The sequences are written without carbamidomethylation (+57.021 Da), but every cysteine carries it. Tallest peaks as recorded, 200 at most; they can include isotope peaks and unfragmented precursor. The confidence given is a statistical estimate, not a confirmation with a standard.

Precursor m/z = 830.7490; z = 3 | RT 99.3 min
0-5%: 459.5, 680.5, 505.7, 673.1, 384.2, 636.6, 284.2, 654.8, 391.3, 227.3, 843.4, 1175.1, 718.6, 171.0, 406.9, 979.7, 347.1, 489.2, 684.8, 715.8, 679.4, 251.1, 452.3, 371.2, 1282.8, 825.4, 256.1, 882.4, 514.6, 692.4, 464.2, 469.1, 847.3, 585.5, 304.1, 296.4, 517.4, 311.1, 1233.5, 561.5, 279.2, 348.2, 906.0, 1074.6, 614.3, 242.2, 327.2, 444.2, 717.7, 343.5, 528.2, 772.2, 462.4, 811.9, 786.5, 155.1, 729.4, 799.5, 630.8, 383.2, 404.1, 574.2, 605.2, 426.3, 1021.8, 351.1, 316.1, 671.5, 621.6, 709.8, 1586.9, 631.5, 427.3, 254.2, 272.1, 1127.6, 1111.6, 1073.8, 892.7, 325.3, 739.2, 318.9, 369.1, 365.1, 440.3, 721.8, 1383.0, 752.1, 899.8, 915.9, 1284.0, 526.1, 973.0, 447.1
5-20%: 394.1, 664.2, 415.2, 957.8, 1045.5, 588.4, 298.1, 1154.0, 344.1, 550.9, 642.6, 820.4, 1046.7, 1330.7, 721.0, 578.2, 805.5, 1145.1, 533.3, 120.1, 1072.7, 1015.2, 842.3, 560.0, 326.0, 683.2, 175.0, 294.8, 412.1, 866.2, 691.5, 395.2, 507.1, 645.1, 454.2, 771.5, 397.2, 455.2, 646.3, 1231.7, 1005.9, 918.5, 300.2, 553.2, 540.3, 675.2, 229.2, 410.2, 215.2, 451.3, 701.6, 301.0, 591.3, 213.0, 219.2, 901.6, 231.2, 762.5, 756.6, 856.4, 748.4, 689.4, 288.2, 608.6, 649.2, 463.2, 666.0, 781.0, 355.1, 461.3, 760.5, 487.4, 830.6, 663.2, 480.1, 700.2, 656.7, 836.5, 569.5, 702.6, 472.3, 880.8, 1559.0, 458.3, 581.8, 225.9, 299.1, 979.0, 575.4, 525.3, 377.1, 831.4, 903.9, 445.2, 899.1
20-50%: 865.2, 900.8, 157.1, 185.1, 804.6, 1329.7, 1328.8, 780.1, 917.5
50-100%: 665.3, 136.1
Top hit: ALYDDLAGLTEPWQLSEHYLR
Assignment confidence: very strong
PTMs: none; Precursor mass error: +1.0 ppm; Bond coverage: 15 of 20; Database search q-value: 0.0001; Neutral mass: 2489.225 Da; Stretches of unproven order: A1-L2, Y3-D4, G8-L9, T10-E11, S16-E17
Identified fragments: 136.1 = Imm-Y | 157.1 = a2+ or y1-H2O+ | 175.0 = y1+ | 185.1 = b2+ | 288.2 = y2+ | 294.8 = y4++ | 445.2 = b4-H2O+ | 451.3 = y3+ | 463.2 = b4+ | 578.2 = b5+ | 588.4 = y4+ | 665.3 = y10++ | 780.1 = y12++ | 804.6 = y6+ | 805.5 = y6+ 13C | 865.2 = y14++ | 900.8 = y15++ | 917.5 = y7+ | 918.5 = y7+ 13C | 1045.5 = y8+ | 1154.0 = y19++ | 1231.7 = y9+ | 1328.8 = y10+

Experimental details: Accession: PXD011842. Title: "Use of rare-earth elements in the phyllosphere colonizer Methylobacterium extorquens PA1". Source species: Methylorubrum extorquens PA1. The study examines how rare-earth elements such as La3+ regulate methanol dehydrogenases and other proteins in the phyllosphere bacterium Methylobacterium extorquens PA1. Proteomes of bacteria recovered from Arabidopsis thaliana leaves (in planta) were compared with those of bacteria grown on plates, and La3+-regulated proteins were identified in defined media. The protein sample was treated with trypsin for digestion. Fragmentation was carried out by HCD, with Orbitrap Fusion as the instrument. Expect fragment mass errors of up to 0.5 m/z.